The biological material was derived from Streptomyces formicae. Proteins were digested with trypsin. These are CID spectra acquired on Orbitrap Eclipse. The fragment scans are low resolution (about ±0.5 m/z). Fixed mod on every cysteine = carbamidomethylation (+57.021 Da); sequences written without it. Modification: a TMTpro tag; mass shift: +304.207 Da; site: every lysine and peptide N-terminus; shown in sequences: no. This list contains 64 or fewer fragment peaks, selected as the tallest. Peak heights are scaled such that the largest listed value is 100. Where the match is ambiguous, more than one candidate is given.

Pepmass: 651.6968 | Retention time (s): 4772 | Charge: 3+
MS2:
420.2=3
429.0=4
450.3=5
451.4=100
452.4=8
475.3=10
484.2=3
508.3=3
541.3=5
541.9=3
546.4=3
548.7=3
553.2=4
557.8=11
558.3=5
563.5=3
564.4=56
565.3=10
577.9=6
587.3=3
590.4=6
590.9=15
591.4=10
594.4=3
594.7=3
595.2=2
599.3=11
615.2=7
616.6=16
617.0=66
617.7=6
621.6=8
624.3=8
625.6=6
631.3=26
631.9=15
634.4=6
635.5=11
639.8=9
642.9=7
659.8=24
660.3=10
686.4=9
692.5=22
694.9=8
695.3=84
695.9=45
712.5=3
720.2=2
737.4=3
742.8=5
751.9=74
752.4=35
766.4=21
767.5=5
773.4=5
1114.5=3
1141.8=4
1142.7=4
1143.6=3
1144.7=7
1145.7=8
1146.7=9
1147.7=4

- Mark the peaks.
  [(451.4, "y(1)"), (564.4, "y(2)"), (635.5, "y(3)"), (692.5, "y(4)"), (594.4, "y(9)^2+"), (475.3, "b(2)"), (766.4, "b(5)"), (1114.5, "b(9)"), (557.8, "b(9)^2+"), (631.3, "b(10)^2+"), (659.8, "b(11)^2+"), (695.3, "b(12)^2+"), (751.9, "b(13)^2+"), (546.4, "y(2)-H2O"), (686.4, "b(12)-H2O^2+"), (591.4, "a(4)"), (452.4, "y(1) isotope"), (565.3, "y(2) isotope"), (767.5, "b(5) isotope")]

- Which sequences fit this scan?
  AVSGFSM[Oxidation]GGFGALK (confident, 99%)

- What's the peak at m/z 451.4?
  The peak at m/z 451.4 is y(1): the last residue (K), charge 1+.

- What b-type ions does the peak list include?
  b2, b5, b9, b10, b11, b12 and b13.

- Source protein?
  Acyl-CoA:diacylglycerol acyltransferase (KY5_0218c, A0A291Q153), residues 172 to 185.